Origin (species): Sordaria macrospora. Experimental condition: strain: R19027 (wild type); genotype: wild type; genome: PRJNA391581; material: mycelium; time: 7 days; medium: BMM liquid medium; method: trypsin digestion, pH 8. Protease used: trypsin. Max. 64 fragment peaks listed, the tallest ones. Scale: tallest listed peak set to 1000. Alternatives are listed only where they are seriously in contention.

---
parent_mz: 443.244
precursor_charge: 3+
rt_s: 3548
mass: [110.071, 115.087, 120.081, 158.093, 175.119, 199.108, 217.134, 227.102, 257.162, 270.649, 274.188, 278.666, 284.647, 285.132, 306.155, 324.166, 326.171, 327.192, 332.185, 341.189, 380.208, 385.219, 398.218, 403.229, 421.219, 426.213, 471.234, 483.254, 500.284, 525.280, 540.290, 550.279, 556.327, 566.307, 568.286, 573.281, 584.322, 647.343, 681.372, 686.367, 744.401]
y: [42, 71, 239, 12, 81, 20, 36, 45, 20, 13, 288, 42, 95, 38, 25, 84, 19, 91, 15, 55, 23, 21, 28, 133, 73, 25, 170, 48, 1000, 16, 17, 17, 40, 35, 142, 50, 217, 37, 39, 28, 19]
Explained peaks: 175.119 y(1); 274.188 y(2); 403.229 y(3); 500.284 y(4); 647.343 y(5); 744.401 y(6); 324.166 b(3); 471.234 b(4); 584.322 b(5); 681.372 b(6); 341.189 b(6)(2+); 158.093 y(1)-NH3; 257.162 y(2)-NH3; 385.219 y(3)-H2O; 483.254 y(4)-NH3; 306.155 b(3)-H2O; 566.307 b(5)-H2O; 332.185 b(6)-H2O(2+); 556.327 a(5); 199.108 PE-CO internal; 227.102 PE internal; 285.132 HF internal; 326.171 PEV internal; 398.218 HFL internal; 110.071 imm H; 120.081 imm F
Candidate peptides: {"SVHFLPFPEVR": "confident"}
Chemical formula: C64H94N16O15; Intensity explained: 79%; Protein: Isoleucine--tRNA ligase, cytoplasmic (SMACR_07812, A0A8S8ZH26); Protein positions: 797-807; Taxon: Sordaria macrospora; Measured neutral mass: 1326.710 Da; Residues the ladder does not order: S1-H3